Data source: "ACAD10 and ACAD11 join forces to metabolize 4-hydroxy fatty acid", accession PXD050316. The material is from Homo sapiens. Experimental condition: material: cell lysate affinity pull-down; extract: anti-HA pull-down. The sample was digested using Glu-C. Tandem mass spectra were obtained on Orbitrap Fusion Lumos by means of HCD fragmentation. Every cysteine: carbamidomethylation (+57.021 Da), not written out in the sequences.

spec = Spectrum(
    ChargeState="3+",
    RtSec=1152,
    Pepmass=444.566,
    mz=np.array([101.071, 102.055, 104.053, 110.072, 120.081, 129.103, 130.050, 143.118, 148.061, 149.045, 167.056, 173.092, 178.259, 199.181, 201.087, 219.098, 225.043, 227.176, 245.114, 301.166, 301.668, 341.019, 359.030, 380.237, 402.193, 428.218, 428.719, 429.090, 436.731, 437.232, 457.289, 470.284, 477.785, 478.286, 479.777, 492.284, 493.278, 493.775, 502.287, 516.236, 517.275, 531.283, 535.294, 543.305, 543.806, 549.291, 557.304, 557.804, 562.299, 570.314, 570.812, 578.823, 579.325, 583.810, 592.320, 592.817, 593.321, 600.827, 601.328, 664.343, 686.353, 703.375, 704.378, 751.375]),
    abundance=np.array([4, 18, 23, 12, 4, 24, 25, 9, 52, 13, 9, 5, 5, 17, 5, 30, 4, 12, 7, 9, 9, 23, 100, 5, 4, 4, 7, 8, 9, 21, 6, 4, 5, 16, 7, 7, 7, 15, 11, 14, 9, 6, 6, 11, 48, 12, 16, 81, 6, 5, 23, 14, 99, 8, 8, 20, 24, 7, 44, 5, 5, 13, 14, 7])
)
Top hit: MNRNISRLQAE
Est. probability: 99%
Modified residues: none
Explained intensity: 32%
Cleavages seen: 8 of 10
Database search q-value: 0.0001
Species: Homo sapiens
Neutral mass: 1330.676 Da
Peaks accounted for: 148.061 is y1+ +E; 219.098 is y2+ +A; 703.375 is y6+; 543.806 is y9++ +RNI; 600.827 is y10++ +N; 402.193 is b3+ +MNR; 516.236 is b4+ +N; 436.731 is b7++ +ISR; 557.304 is b9++ +LQ; 592.817 is b10++ +A; 130.050 is y1-H2O+; 201.087 is y2-H2O+; 686.353 is y6-NH3+; 535.294 is y9-NH3++; 428.218 is b7-NH3++; 583.810 is b10-H2O++; 101.071 is Imm-Q; 102.055 is Imm-E; 104.053 is Imm-M; 593.321 is b10++ M+1